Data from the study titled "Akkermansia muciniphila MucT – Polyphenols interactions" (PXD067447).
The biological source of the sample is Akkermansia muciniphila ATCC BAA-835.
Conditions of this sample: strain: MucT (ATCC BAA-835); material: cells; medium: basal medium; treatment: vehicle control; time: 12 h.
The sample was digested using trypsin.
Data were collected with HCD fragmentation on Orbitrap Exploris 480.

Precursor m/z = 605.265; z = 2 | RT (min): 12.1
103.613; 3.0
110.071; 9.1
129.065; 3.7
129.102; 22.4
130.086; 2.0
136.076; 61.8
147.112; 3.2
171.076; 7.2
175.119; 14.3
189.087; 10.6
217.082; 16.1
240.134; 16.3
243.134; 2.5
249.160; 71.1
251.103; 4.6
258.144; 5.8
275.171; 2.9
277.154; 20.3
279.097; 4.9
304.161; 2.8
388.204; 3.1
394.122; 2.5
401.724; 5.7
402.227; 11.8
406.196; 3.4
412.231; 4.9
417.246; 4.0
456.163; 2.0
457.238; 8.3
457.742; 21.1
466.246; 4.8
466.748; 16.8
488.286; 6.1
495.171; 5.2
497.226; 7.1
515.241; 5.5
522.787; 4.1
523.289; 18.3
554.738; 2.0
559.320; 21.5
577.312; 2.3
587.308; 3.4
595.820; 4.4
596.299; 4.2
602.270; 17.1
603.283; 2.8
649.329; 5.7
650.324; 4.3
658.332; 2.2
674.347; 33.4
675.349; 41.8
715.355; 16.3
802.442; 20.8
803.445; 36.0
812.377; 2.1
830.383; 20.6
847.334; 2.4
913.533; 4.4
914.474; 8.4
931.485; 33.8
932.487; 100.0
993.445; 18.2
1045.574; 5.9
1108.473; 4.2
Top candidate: TDYDLSCHQK [confident, 99%]
PTMs: none
Elemental formula: C50H76N14O19S
Calculated monoisotopic mass: 1208.5132 Da
Intensity explained: 29%
Backbone bonds with an ion: 9 of 9
Protein: glycine--tRNA ligase (Amuc_1774, B2UMN6)
Protein positions: 349-358
Taxon: Akkermansia muciniphila
Neutral mass: 1208.515 Da
Fragment matches:
ion	m/z
immonium H	110.071
y1-H2O	129.102
y1-NH3	130.086
immonium Y	136.076
y1	147.112
a2	189.087
b2	217.082
y2-NH3	258.144
y2	275.171
int. DYD	394.122
y3	412.231
int. SCHQ	456.163
b4	495.171
y8²⁺	497.226
y4	515.241
y9²⁺	554.738
y5	602.270
y6	715.355
y7-H2O	812.377
y7	830.383
y8	993.445
y9	1108.473
Looks chimeric with: YIEKDAALER, charge 2, m/z 604.32; its peaks: y1 175.119, b2 277.154, y2 304.161, b3 406.196, y3 417.246, y4 488.286, y5 559.320, y6 674.347, y7 802.442, y8 931.485